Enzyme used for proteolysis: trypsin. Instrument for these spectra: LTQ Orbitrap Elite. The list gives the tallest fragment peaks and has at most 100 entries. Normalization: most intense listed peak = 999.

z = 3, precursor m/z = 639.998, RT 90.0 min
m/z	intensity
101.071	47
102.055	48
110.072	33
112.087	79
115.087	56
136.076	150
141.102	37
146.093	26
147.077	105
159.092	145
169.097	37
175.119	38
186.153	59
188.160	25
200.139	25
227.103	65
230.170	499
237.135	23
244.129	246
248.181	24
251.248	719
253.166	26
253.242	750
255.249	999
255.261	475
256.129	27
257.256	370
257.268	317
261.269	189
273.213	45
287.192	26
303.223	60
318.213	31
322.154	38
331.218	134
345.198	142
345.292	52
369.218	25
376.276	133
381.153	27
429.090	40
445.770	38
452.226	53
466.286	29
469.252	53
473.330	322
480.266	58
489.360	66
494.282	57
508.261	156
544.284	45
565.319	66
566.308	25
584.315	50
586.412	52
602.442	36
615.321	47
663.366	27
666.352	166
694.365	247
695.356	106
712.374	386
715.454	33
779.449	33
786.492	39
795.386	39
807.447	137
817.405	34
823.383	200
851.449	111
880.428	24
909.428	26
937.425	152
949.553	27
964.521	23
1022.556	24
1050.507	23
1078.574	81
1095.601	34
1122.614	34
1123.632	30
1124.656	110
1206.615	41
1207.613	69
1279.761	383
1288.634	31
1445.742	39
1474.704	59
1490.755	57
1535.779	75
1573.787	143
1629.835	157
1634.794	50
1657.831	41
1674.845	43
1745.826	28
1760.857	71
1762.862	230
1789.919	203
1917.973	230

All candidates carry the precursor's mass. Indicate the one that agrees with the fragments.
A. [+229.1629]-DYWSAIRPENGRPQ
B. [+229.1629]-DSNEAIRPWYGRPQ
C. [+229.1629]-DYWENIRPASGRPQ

[+229.1629]-DYWENIRPASGRPQ, choice C.

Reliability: firm, 99%
Fragment assignments: {"y1": 147.077, "y2": 244.129, "y5": 544.284, "y6": 615.321, "y7": 712.374, "y10": 1095.601, "y13": 1573.787, "b1": 345.198, "b2": 508.261, "b4": 823.383, "b5": 937.425, "b6": 1050.507, "b7": 1206.615, "b12": 1674.845, "y2-NH3": 227.103, "y7-H2O": 694.365, "y8-NH3": 851.449, "y10-NH3": 1078.574, "y11-NH3": 1207.613, "b12-NH3": 1657.831, "a2": 480.266, "a4": 795.386, "a5": 909.428, "p": 1917.973, "PAS internal": 256.129, "PASGR internal": 469.252, "PASGRP internal": 566.308, "imm(Q)": 101.071, "imm(E)": 102.055, "imm(R-NH3)": 112.087, "imm(Y)": 136.076, "imm(W)": 159.092, "cleaved tag": 230.170}